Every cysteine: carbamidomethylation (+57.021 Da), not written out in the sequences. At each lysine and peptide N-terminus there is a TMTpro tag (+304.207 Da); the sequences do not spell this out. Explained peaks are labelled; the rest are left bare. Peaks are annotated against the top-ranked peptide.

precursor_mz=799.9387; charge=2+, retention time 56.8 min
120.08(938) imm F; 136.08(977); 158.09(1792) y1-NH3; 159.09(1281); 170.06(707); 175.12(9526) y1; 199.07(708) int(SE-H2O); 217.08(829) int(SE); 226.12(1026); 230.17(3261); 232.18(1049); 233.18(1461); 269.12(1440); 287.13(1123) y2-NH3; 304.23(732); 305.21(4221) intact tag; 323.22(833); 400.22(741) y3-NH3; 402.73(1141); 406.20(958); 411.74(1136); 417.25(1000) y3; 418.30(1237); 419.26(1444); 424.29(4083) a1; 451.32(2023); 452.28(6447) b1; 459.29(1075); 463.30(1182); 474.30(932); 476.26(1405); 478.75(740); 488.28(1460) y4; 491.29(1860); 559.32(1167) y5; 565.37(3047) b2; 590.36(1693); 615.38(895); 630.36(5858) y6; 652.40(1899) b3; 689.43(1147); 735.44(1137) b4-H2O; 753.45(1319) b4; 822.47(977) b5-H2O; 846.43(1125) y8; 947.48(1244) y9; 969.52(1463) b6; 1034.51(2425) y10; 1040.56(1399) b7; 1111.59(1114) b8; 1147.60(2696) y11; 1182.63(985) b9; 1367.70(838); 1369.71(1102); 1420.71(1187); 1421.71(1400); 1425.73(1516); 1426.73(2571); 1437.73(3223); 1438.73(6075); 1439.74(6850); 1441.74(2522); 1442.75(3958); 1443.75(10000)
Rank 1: FLSTSEAAALER
Certainty: 0.99
Other possibilities: none found
Elemental formula: C64[13C]7H116N16[15N]2O23
Theoretical neutral mass: 1597.8636 Da
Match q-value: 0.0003
Residues whose order the peaks leave open: S5-E6, L10-E11

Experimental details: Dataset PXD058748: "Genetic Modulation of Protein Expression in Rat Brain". This one is from Rattus norvegicus. The sample: material: whole brain. The protease here was trypsin. Mass spectrometer: Orbitrap Fusion. Fragmentation method: HCD.